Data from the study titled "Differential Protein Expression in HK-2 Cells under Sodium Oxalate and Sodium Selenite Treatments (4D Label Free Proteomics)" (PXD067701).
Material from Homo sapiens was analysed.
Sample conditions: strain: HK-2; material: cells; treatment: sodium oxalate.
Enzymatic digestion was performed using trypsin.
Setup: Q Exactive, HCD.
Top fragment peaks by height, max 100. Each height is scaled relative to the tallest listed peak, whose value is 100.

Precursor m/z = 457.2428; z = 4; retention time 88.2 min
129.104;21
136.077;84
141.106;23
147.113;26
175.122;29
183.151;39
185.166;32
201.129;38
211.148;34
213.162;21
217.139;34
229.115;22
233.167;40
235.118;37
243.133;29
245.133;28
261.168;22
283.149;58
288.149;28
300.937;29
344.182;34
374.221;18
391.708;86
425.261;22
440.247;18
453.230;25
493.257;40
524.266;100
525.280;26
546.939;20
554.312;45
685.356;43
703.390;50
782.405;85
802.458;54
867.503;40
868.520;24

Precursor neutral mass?
Evaluating 4 × (m/z − 1.00728) gives 1824.942 Da.

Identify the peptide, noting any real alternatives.
HPAFAPLYFPMELHR - near certain

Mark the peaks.
175.122 (y1 +R); 425.261 (y3 +LH); 554.312 (y4 +E); 685.356 (y5 +M); 229.115 (y5 3+); 782.405 (y6 +P); 391.708 (y6 2+); 235.118 (b2 +HP); 453.230 (b4 +AF); 524.266 (b5 +A); 288.149 (b3-H2O); 183.151 (internal-PL-CO); 211.148 (internal-PL); 245.133 (internal-FP); 136.077 (imm. Y)

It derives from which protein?
Heme oxygenase 2 (HMOX2, P30519), residues 91 to 105.